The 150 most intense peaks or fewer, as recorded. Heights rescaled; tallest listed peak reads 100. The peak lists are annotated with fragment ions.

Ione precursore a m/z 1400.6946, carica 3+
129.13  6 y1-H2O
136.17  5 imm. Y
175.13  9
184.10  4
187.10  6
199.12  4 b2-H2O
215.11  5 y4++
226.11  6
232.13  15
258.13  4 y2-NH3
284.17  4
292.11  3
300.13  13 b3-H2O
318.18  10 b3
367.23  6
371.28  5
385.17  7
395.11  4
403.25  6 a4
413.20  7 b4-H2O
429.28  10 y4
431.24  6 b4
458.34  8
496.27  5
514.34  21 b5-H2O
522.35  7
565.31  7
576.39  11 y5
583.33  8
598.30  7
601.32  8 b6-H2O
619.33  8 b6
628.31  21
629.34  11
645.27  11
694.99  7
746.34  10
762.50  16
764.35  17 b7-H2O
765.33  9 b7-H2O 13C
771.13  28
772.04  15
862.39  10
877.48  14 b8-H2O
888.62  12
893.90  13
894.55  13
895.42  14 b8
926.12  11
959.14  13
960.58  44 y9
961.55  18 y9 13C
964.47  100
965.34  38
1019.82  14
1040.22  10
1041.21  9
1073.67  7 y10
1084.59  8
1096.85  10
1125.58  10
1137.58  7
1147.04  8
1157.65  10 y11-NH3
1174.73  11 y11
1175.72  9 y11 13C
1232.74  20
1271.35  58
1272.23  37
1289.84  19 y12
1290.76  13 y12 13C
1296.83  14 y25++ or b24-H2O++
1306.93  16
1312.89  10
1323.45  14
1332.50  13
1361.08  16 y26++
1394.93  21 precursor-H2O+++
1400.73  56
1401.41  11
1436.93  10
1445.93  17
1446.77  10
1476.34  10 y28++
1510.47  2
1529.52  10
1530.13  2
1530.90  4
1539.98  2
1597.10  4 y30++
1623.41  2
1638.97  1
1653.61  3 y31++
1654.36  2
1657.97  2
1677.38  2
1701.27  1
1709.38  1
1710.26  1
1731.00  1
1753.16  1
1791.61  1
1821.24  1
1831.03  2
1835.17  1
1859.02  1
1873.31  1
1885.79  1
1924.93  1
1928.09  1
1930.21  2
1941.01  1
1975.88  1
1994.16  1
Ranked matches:
1) ESTLTSYIILQTEEKPSSLSTDGQ(+0.98)DADDTLPSSIFGPKK	more likely than not
Precursor neutral mass: 4199.062 Da

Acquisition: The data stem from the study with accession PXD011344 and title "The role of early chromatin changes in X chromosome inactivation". The analysed material came from Mus musculus. Experimental condition: strain: TX1072 female embryonic stem cell line or derived clone; material: embryonic stem cell nuclear extract; extract: anti-FLAG immunoprecipitation, on-bead digest. Proteins were cut into peptides with trypsin. Fragmentation was carried out by HCD, with Orbitrap Fusion as the instrument. MS2 resolution: low (0.5 m/z tolerance).